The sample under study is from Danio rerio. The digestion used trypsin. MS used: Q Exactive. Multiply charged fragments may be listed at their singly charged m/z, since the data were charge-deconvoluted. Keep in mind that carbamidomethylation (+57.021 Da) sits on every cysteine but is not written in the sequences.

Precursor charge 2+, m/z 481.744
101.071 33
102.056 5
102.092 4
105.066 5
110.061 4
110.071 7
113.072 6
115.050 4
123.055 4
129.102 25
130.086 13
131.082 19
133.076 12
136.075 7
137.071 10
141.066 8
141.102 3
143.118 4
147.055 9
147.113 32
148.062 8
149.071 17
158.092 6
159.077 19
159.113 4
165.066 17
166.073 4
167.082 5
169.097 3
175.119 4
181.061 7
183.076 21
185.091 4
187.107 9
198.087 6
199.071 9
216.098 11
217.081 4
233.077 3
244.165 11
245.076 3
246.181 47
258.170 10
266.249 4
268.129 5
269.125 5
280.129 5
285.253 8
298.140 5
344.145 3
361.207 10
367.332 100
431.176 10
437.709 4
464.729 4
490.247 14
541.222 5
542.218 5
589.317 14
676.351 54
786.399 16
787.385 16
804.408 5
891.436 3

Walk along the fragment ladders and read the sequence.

The neutral mass calculated from the precursor m/z 481.744 and charge 2+ is 961.473 Da.

y series read C-terminus first; origin at water plus a proton (19.018):
y1 147.113: +128.095 = K
y2 246.181: +99.068 = V
y3 361.207: +115.026 = D
y4 490.247: +129.040 = E
y5 589.317: +99.070 = V
y6 676.351: +87.034 = S
y7 804.408: +128.057 = Q
y8 891.436: +87.028 = S
What remains between the final y ion and the whole peptide (MH+)? 71.04 = A

Matched peptide: ASQSVEDVK. Calculated mass: 961.472 Da.

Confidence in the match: 99%
Peak assignments:
- 101.071: Imm-Q
- 102.056: Imm-E
- 129.102: y1-H2O
- 130.086: y1-NH3
- 131.082: a2
- 141.066: b2-H2O
- 147.113: y1
- 159.077: b2
- 246.181: y2
- 269.125: b3-H2O
- 344.145: internal VED
- 361.207: y3
- 431.176: internal SVED
- 437.709: y8-NH3++
- 490.247: y4
- 589.317: y5
- 676.351: y6
- 786.399: y7-H2O
- 787.385: y7-NH3
- 804.408: y7
- 891.436: y8